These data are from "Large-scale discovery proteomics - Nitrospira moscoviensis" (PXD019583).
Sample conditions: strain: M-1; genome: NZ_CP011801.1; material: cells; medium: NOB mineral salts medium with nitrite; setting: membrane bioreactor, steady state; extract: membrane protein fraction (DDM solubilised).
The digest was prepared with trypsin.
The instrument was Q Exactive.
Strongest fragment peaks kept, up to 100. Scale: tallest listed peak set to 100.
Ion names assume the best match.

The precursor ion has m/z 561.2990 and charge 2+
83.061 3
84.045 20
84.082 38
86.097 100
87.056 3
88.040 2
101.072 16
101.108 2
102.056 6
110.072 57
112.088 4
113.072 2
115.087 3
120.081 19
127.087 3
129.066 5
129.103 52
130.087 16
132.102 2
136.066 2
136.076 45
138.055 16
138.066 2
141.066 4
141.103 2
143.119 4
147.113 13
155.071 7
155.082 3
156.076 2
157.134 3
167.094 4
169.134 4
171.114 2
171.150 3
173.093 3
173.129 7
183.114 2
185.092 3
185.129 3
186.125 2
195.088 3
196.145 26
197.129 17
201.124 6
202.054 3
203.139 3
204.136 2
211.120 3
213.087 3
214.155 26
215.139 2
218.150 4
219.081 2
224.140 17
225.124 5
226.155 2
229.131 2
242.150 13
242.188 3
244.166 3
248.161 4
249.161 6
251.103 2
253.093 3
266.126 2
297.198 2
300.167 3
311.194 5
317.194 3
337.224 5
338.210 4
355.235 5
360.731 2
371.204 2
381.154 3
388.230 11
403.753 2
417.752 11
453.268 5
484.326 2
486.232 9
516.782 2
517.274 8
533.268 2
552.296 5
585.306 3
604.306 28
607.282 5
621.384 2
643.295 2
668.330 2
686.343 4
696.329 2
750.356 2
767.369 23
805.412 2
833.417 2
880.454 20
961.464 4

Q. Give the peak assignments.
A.
m/z 317.19: y3 +ARA
m/z 388.23: y4 +A
m/z 517.27: y5 +E
m/z 604.31: y6 +S
m/z 767.37: y7 +Y
m/z 880.45: y8 +L
m/z 242.15: b2 +QL
m/z 355.24: b3 +L
m/z 805.41: b7
m/z 516.78: b9 2+ +AR
m/z 229.13: y2-NH3
m/z 300.17: y3-NH3
m/z 371.20: y4-NH3
m/z 224.14: b2-H2O
m/z 225.12: b2-NH3
m/z 337.22: b3-H2O
m/z 338.21: b3-NH3
m/z 101.07: a1
m/z 214.16: a2
m/z 552.30: p-H2O 2+
m/z 251.10: int YS
m/z 84.05: imm. E-H2O
m/z 86.10: imm. L/I
m/z 102.06: imm. E
m/z 112.09: imm. R-NH3
m/z 136.08: imm. Y

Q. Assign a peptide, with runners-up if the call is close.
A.
  QLLYSEAARA | 0.90

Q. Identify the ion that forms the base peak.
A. The peak at m/z 86.097 is the ion imm. L/I, which here means the immonium ion of leucine or isoleucine.

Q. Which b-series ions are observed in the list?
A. b2, b3, b7 and b9.